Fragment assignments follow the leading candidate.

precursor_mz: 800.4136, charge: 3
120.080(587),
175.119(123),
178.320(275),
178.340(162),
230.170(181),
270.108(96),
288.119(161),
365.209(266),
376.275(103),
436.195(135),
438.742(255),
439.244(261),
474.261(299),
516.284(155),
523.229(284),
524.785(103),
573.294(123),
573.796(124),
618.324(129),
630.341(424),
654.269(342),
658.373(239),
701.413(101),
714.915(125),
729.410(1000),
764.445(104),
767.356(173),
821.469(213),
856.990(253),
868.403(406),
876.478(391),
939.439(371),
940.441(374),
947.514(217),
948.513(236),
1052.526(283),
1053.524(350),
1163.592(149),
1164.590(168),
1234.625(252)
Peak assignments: imm F at 120.080, y(1) at 175.119, whole tag at 230.170, int(ATD-H2O) at 270.108, int(ATD) at 288.119, y(3) at 436.195, y(4) at 523.229, b(4) at 630.341, y(5) at 654.269, a(5) at 701.413, b(5) at 729.410, y(6) at 767.356, y(7) at 868.403, b(6) at 876.478, y(8) at 939.439, y(8) iso1 at 940.441, b(7) at 947.514, b(7) iso1 at 948.513, y(9) at 1052.526, y(9) iso1 at 1053.524, b(9) at 1163.592, b(9) iso1 at 1164.590, b(10) at 1234.625
Peptide candidates:
  [TMT6plex]-TQGNVFATDAILATLMSC[Carbamidomethyl]TR (firm)
Modified residues: a TMT 6/10/11-plex tag on the N-terminus and carbamidomethylation on C18
Molecular formula: C99[13C]4H172N27[15N]O33S2
Theoretical neutral mass: 2398.2188 Da
Precursor error: +0.1 ppm
Matched intensity: 68%
Backbone bonds with an ion: 14 of 19
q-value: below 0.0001
From protein: Eukaryotic translation initiation factor 3 subunit D (EIF3D, O15371)
Location: 241-260
Neutral mass: 2398.219 Da
Residues whose order the peaks leave open: T1-N4, T8-D9, C18-T19

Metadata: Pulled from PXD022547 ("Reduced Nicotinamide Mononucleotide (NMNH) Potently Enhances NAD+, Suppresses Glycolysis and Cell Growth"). The specimen is from Homo sapiens. The sample: material: cultured cells. Digestion: trypsin. MS instrument: Orbitrap Fusion Lumos | fragmentation: HCD.